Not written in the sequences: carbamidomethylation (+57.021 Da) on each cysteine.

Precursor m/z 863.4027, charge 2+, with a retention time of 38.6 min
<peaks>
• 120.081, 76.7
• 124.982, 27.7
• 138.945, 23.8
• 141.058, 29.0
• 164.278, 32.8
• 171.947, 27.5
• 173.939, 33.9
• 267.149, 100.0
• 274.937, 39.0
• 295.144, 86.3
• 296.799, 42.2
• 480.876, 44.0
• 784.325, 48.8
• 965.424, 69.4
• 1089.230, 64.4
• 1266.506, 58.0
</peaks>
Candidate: FFIESHDFNATQNR
Confidence: weak, 60%
Measured neutral mass: 1724.791 Da
Fragment assignments:
120.081  imm. F
267.149  a2
295.144  b2
965.424  y8

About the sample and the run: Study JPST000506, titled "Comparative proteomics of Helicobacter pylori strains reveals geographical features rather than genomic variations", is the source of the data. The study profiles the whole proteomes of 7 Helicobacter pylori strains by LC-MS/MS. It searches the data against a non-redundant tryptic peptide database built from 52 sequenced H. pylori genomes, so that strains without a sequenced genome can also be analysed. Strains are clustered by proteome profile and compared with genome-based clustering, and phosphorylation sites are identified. Recorded for this sample: organism: Helicobacter pylori. The digest was prepared with trypsin.